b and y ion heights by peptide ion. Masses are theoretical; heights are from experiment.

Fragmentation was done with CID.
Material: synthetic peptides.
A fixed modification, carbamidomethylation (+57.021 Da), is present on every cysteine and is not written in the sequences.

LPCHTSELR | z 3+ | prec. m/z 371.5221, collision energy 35
175.119 4 y1
209.126 1 y3++
211.144 2 b2
254.620 1 b4++
288.203 6 y2
303.166 5 y5++
305.144 2 b5++
348.660 3 b6++
413.182 2 b7++
417.246 3 y3
451.711 16 y7++
469.724 2 b8++
500.237 100 y8++
504.278 2 y4
508.234 6 b4
605.325 1 y5
696.313 1 b6
742.384 1 y6
902.415 1 y7

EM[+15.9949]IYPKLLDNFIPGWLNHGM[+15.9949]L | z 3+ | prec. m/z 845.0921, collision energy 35
237.112 1 y4++
277.085 1 b2
279.137 1 y2
294.134 1 y5++
336.159 1 y3
350.676 1 y6++
390.169 2 b3
443.716 1 y7++
446.236 1 b7++
472.226 1 y8++
473.218 1 y4
520.753 30 y9++
553.233 7 b4
560.291 1 b9++
577.295 5 y10++
587.261 3 y5
617.313 1 b10++
650.285 1 b5
690.847 24 b11++
700.345 5 y6
707.850 1 y12++
747.389 30 b12++
778.380 1 b6
795.915 2 b13++
821.906 1 y14++
824.426 4 b14++
878.448 1 y15++
886.424 2 y7
891.464 1 b7
942.495 7 y16++
943.445 5 y8
974.008 1 b16++
991.022 3 y17++
1004.549 1 b8
1031.029 1 b17++
1040.498 100 y9
1099.559 1 b18++
1119.575 1 b9
1128.070 1 b19++
1129.096 3 y19++
1153.582 4 y10
1201.587 1 b20++
1233.618 1 b10
1300.651 1 y11
1380.687 3 b11
1414.694 1 y12
1493.771 10 b12
1590.824 1 b13
1755.889 1 y15

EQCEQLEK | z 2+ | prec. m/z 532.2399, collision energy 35
258.108 33 b2
259.153 12 y4++
276.155 51 y2
389.239 56 y3
403.689 51 y6++
418.139 19 b3
467.719 17 y7++
517.298 100 y4
547.182 3 b4
646.341 51 y5
675.240 9 b5
788.324 27 b6
806.371 75 y6
917.367 13 b7
934.430 4 y7

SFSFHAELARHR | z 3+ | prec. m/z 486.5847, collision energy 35
175.119 3 y1
235.108 11 b2
270.162 1 y4++
312.178 3 y2
322.140 3 b3
326.704 5 y5++
339.156 2 b6++
391.225 2 y6++
426.744 7 y7++
460.219 3 b8++
468.279 32 y3
469.208 18 b4
495.273 11 y8++
539.316 1 y4
568.807 20 y9++
606.267 2 b5
612.323 100 y10++
642.318 8 b11++
652.400 1 y5
677.304 10 b6
685.857 2 y11++
806.347 2 b7
852.480 1 y7

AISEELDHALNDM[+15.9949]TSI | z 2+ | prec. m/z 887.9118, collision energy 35
272.160 1 b3
320.182 3 y3
401.203 1 b4
448.211 1 b8++
467.217 5 y4
509.237 1 y9++
530.246 4 b5
540.272 1 b10++
582.244 11 y5
597.293 1 b11++
623.293 1 y11++
643.330 3 b6
654.807 4 b12++
696.287 31 y6
728.325 11 b13++
752.335 3 y13++
758.357 4 b7
778.849 22 b14++
795.851 15 y14++
809.371 7 y7
822.365 26 b15++
852.393 4 y15++
880.408 1 y8
895.416 5 b8
966.453 13 b9
1017.467 4 y9
1079.537 100 b10
1132.494 5 y10
1193.580 52 b11
1245.578 4 y11
1308.607 19 b12
1374.621 2 y12
1455.642 16 b13
1503.663 1 y13
1556.690 3 b14
1590.695 1 y14
1643.722 1 b15

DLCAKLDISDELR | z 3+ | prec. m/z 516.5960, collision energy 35
175.119 2 y1
209.126 1 y3++
229.118 10 b2
266.640 1 y4++
288.203 5 y2
294.644 1 b5++
310.156 7 y5++
351.186 2 b6++
366.698 3 y6++
389.149 11 b3
408.700 4 b7++
417.246 6 y3
424.211 2 y7++
460.186 5 b4
465.242 7 b8++
480.753 3 y8++
508.758 9 b9++
532.273 10 y4
544.801 3 y9++
566.271 2 b10++
580.320 28 y10++
588.281 3 b5
619.305 21 y5
630.792 3 b11++
660.335 100 y11++
687.334 2 b12++
701.365 3 b6
716.877 1 y12++
732.389 5 y6
816.392 7 b7
847.416 1 y7
929.476 4 b8
960.500 1 y8
1016.508 1 b9
1131.535 1 b10
1260.578 1 b11

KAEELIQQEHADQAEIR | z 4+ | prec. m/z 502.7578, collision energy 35
165.095 1 b3++
175.119 1 y1
200.139 1 b2
209.126 1 y3++
244.645 5 y4++
286.158 2 b5++
288.203 6 y2
308.674 1 y5++
329.182 2 b3
342.700 17 b6++
366.188 1 y6++
399.527 3 y10+++
401.706 1 y7++
406.729 9 b7++
417.246 17 y3
426.554 1 b11+++
442.213 31 y11+++
458.225 5 b4
464.897 4 b12+++
470.236 8 y8++
470.759 8 b8++
479.908 13 y12+++
488.283 11 y4
507.583 2 b13+++
517.602 1 y13+++
531.262 18 b14+++
534.757 11 y9++
535.280 11 b9++
560.616 1 y14+++
571.309 53 b5
574.276 4 b15+++
598.786 24 y10++
603.809 1 b10++
611.971 1 b16+++
616.341 2 y5
627.310 2 y16+++
662.816 100 y11++
684.393 18 b6
696.841 12 b12++
719.358 6 y12++
731.368 1 y6
760.871 25 b13++
796.389 5 b14++
802.405 1 y7
812.451 1 b7
840.421 1 y14++
860.910 1 b15++
904.942 1 y15++
917.453 1 b16++
939.464 1 y8
940.461 1 y16++
940.510 1 b8
1068.507 1 y9

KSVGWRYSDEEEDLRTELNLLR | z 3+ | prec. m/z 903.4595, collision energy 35
258.169 1 y4++
288.203 1 y2
315.203 1 b3
372.224 1 b4
379.232 1 y6++
401.287 1 y3
439.238 1 b7++
507.806 2 y8++
515.330 2 y4
540.267 1 b9++
558.303 1 b5
564.348 100 y9++
604.788 1 b10++
621.862 8 y10++
628.414 11 y5
669.310 1 b11++
686.383 12 y11++
714.405 2 b6
750.904 14 y12++
757.457 4 y6
791.344 4 b13++
815.426 56 y13++
858.504 18 y7
872.939 4 y14++
877.468 8 b7
916.455 1 y15++
925.937 8 b15++
964.500 1 b8
976.461 2 b16++
997.987 8 y16++
1014.605 1 y8
1040.982 13 b17++
1076.037 1 y17++
1079.527 36 b9
1097.524 3 b18++
1127.690 2 y9
1154.546 10 b19++
1197.588 4 y19++
1208.569 7 b10
1211.088 5 b20++
1242.716 1 y10
1247.122 1 y20++
1267.630 22 b21++
1290.638 2 y21++
1337.612 7 b11
1466.655 3 b12
1500.802 1 y12
1581.682 39 b13
1629.844 1 y13
1694.766 1 b14

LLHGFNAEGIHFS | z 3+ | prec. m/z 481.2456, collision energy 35
211.132 1 b4++
227.175 1 b2
252.134 1 y4++
253.118 4 y2
280.645 6 y5++
341.687 5 b6++
345.166 5 y6++
377.206 16 b7++
380.685 10 y7++
390.177 11 y3
421.256 1 b4
437.706 3 y8++
441.727 62 b8++
503.261 8 y4
511.241 1 y9++
526.780 4 b10++
560.283 100 y5
568.324 4 b5
595.309 7 b11++
608.281 2 y11++
664.823 1 y12++
668.844 5 b12++
682.367 10 b6
689.325 33 y6
753.404 17 b7
760.362 5 y7
874.405 1 y8
882.447 2 b8
939.468 2 b9
1052.552 1 b10

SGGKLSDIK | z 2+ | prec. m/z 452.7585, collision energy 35
147.113 18 y1
202.082 1 b3
222.134 2 b5++
260.197 4 y2
288.174 2 y5++
323.164 5 b7++
330.177 18 b4
375.224 9 y3
380.732 3 y7++
409.243 41 y8++
462.256 2 y4
530.293 5 b6
575.340 100 y5
645.320 3 b7
703.435 21 y6
758.404 36 b8
760.456 4 y7
817.478 3 y8

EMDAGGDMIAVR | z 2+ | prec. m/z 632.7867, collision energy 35
261.090 4 b2
274.187 16 y2
345.224 82 y3
376.117 4 b3
409.713 1 y8++
445.232 6 y9++
447.154 6 b4
458.309 32 y4
502.745 9 y10++
504.176 7 b5
561.197 2 b6
568.265 3 y11++
589.349 25 y5
676.224 4 b7
704.376 19 y6
761.397 46 y7
807.265 6 b8
818.419 100 y8
889.456 22 y9
920.349 16 b9
991.386 6 b10
1004.483 37 y10
1090.454 12 b11

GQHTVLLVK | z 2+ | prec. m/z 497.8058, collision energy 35
147.113 2 y1
186.087 6 b2
236.678 1 y4++
246.181 5 y2
262.135 1 b5++
323.146 6 b3
359.265 4 y3
375.219 1 b7++
405.266 100 y7++
424.194 4 b4
424.753 2 b8++
469.295 2 y8++
472.349 6 y4
523.262 2 b5
571.418 8 y5
636.346 3 b6
672.465 25 y6
749.430 6 b7
809.524 26 y7
848.499 11 b8

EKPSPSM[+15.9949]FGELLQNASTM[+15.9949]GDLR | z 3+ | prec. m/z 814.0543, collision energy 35
258.145 3 b2
270.145 1 b5++
288.203 18 y2
304.147 1 y5++
355.198 4 b3
387.179 4 b7++
398.187 7 y7++
403.230 2 y3
442.230 2 b4
460.251 10 y4
489.223 2 b9++
539.282 2 b5
554.756 6 y10++
607.287 11 y5
610.287 10 b11++
611.298 9 y11++
626.314 11 b6
708.334 32 y6
730.858 34 b13++
732.362 18 y13++
773.350 29 b7
787.880 10 b14++
795.367 100 y7
823.398 9 b15++
834.406 7 y15++
866.404 26 y8
917.438 6 b17++
920.418 13 b8
951.440 11 y17++
977.440 13 b9
980.447 34 y9
990.956 7 b18++
999.967 9 y18++
1019.466 10 b19++
1043.483 6 y19++
1076.980 34 b20++
1106.482 11 b10
1108.505 20 y10
1133.522 10 b21++
1156.057 9 y21++
1219.566 6 b11
1221.589 7 y11
1332.650 11 b12
1334.673 3 y12
1460.709 2 b13
1463.716 2 y13
1520.737 1 y14
1645.789 1 b15
1732.821 1 b16

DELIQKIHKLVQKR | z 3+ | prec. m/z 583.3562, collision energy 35
175.119 7 y1
216.140 1 y3++
245.077 31 b2
303.214 3 y2
322.216 3 y5++
358.161 22 b3
364.203 1 b6++
386.264 11 y6++
431.272 14 y3
454.793 14 y7++
471.245 6 b4
489.274 8 b8++
511.335 21 y8++
530.341 29 y4
553.322 33 b9++
575.383 20 y9++
599.304 3 b5
609.864 10 b10++
639.412 39 y10++
643.425 45 y5
659.398 8 b11++
695.954 67 y11++
723.427 9 b12++
727.398 5 b6
752.496 100 y12++
771.520 17 y6
787.475 28 b13++
840.483 6 b7
908.579 8 y7
977.541 6 b8
1021.663 3 y8
1105.636 1 b9
1149.758 1 y9
1218.720 1 b10
1277.816 1 y10
1317.789 1 b11
1445.848 1 b12